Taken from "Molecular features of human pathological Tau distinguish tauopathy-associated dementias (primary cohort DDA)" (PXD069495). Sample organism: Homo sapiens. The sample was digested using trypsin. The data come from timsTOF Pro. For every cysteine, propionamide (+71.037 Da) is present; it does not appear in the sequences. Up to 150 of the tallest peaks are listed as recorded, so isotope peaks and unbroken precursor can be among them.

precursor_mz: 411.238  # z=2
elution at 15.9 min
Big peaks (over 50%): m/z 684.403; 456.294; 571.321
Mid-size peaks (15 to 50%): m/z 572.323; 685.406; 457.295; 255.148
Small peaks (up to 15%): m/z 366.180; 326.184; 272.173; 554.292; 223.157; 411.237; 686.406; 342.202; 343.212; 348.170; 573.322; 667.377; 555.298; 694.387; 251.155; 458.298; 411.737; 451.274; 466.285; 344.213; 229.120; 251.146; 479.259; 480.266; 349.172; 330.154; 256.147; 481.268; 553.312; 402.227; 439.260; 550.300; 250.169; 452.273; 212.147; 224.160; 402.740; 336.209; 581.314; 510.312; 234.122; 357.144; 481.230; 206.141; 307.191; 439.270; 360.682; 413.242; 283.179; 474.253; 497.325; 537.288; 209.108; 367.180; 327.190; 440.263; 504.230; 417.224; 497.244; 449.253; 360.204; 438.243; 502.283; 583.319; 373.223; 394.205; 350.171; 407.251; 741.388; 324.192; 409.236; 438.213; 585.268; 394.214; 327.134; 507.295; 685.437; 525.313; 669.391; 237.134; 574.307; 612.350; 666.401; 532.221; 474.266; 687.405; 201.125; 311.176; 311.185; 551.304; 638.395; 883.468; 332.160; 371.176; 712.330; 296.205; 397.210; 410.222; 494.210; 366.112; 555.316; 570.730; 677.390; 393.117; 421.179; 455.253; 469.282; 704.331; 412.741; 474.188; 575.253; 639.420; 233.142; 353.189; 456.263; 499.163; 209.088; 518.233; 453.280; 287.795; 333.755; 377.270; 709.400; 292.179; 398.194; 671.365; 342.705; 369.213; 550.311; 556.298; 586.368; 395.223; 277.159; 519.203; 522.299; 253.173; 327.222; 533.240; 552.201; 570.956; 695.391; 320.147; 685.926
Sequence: HLDIAPR
Est. probability: 0.99
Other candidates: none in contention
Chemical formula: C36H60N12O10
Bonds covered: 5 of 6
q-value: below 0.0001
Observed mass: 820.461 Da
Residues whose order the peaks leave open: P6-R7
Marked peaks:
684.403 y6
456.294 y4
571.321 y5
572.323 y5 13C
685.406 y6 13C
457.295 y4 13C
255.148 y2-NH3
366.180 b3
326.184 y3-NH3
272.173 y2
554.292 y5-NH3
223.157 a2
411.237 p^2
686.406 y6 13C2
342.202 LDI internal
343.212 y3
348.170 b3-H2O
573.322 y5 13C2
667.377 y6-NH3
555.298 y5-NH3 13C
458.298 y4 13C2
411.737 p^2 13C
344.213 y3 13C
229.120 LD internal
251.146 b2
479.259 b4
349.172 b3-H2O 13C
553.312 y5-H2O
402.227 p-H2O^2
550.300 b5
224.160 a2 13C
439.270 y4-NH3
413.242 LDIA internal
367.180 b3 13C
327.190 y3-NH3 13C
666.401 y6-H2O
687.405 y6 13C3
201.125 LD-CO internal
551.304 b5 13C
397.210 DIAP internal
233.142 b2-H2O
556.298 y5-NH3 13C2
277.159 y5-H2O^2